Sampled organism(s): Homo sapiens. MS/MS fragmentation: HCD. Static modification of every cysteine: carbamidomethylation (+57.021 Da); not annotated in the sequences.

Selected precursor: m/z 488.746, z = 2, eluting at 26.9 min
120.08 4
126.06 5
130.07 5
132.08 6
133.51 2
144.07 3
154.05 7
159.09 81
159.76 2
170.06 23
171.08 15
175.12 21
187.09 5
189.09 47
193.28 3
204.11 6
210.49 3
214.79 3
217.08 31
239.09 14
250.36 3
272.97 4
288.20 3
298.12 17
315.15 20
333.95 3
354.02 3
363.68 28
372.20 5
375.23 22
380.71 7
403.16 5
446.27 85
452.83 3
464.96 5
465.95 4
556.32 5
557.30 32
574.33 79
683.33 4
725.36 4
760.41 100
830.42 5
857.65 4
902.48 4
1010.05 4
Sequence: SEWQASLR
Probability: 99%
PTMs: none
Formula: C42H65N13O14
Theoretical neutral mass: 975.4774 Da
Explained intensity: 73%
Organism: Homo sapiens
Neutral mass: 975.477 Da
Stretches of unproven order: S1-E2
Peaks accounted for: {"159.09": "Imm-W", "175.12": "y1", "189.09": "a2", "217.08": "b2", "288.20": "y2", "315.15": "int(WQ)", "372.20": "y6-NH3++", "375.23": "y3", "380.71": "y6++", "403.16": "b3", "446.27": "y4", "556.32": "y5-H2O", "557.30": "y5-NH3", "574.33": "y5", "760.41": "y6"}